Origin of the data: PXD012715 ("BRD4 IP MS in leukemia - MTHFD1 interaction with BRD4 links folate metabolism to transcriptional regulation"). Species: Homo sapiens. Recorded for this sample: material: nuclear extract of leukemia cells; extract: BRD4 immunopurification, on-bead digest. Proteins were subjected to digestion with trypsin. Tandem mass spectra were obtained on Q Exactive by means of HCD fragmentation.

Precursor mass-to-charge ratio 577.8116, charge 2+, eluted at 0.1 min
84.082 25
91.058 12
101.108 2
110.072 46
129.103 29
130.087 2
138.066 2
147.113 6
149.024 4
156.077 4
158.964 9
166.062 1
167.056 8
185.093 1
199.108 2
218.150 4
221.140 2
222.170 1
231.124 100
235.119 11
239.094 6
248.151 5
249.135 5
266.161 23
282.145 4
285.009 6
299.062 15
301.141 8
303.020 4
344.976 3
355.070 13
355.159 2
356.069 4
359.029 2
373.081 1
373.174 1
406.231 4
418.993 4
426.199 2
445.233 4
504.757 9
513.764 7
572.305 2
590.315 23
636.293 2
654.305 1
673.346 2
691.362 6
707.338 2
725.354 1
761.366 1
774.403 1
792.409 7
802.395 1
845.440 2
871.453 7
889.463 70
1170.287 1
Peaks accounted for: 84.082 [imm(K-NH3)], 101.108 [a(1)], 110.072 [imm(H)], 129.103 [y(1)-H2O], 130.087 [y(1)-NH3], 147.113 [y(1)], 185.093 [int. PS], 199.108 [int. PT], 218.150 [y(2)], 235.119 [int. HP], 248.151 [b(2)-H2O], 249.135 [b(2)-NH3], 266.161 [b(2)], 373.174 [int. TPSS], 406.231 [y(4)], 445.233 [y(9)++], 504.757 [b(10)++], 513.764 [y(10)++], 572.305 [y(6)-H2O], 590.315 [y(6)], 673.346 [y(7)-H2O], 691.362 [y(7)], 774.403 [y(8)-H2O], 792.409 [y(8)], 871.453 [y(9)-H2O], 889.463 [y(9)]
Assignment: KHPTTPSSTAK
P(correct): 99%
Not ruled out: none
Modified residues: none | Monoisotopic mass: 1153.6091 Da | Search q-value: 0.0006 | Source protein: Bromodomain-containing protein 4 (BRD4, O60885) | Residues the ladder does not order: P6-S7, S8-T9